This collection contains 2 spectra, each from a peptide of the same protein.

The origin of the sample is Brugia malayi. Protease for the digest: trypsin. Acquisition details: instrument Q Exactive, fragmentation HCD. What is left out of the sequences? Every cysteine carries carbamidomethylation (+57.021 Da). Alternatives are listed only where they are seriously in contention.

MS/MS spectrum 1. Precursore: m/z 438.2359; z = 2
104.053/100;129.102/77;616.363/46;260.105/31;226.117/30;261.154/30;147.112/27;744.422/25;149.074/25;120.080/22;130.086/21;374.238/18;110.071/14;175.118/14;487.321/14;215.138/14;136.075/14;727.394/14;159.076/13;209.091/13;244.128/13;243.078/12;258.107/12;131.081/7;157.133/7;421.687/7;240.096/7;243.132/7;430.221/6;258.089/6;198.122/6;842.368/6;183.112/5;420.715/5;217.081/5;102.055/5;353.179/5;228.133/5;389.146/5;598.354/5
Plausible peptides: {"MQEILNK": "almost certain"}
Matched peaks: 104.053: immonium M | 129.102: y(1)-H2O+ | 616.363: y(5)+ | 260.105: b(2)+ | 261.154: y(2)+ | 147.112: y(1)+ | 744.422: y(6)+ | 130.086: y(1)-NH3+ | 374.238: y(3)+ | 487.321: y(4)+ | 215.138: int. EI-CO | 727.394: y(6)-NH3+ | 244.128: y(2)-NH3+ | 243.078: b(2)-NH3+ | 258.107: int. QE | 240.096: int. QE-H2O | 243.132: int. EI | 102.055: immonium E | 228.133: int. LN | 389.146: b(3)+ | 598.354: y(5)-H2O+

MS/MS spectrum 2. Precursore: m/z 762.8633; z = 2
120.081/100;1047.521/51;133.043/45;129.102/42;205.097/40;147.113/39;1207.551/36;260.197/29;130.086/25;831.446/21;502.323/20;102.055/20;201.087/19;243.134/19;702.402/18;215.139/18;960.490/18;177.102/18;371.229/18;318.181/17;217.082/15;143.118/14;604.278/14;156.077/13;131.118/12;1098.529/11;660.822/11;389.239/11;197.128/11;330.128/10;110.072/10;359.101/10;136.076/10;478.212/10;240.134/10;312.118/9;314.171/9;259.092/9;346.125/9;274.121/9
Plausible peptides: {"FGLCSEEAELEIK": "almost certain"}
Matched peaks: 120.081: immonium F | 1047.521: y(9)+ | 133.043: immonium C(cam) | 129.102: y(1)-H2O+ | 205.097: b(2)+ | 147.113: y(1)+ | 1207.551: y(10)+ | 260.197: y(2)+ | 130.086: y(1)-NH3+ | 831.446: y(7)+ | 502.323: y(4)+ | 102.055: immonium E | 201.087: int. EA | 243.134: int. EL | 702.402: y(6)+ | 215.139: int. EL-CO | 960.490: y(8)+ | 177.102: a(2)+ | 371.229: y(3)-H2O+ | 318.181: b(3)+ | 217.082: int. SE | 604.278: y(10)++ | 660.822: y(11)++ | 389.239: y(3)+ | 330.128: int. EEA | 478.212: b(4)+ | 312.118: int. EEA-H2O | 314.171: int. AEL | 259.092: int. EE | 346.125: int. SEE | 274.121: int. LC

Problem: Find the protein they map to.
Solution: Bm10834 (Bm10834, A0A0K0IPP2).

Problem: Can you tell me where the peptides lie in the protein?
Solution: MQEILNK (185-191), FGLCSEEAELEIK (225-237).

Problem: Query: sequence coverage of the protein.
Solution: Coverage 8% (20/249 residues).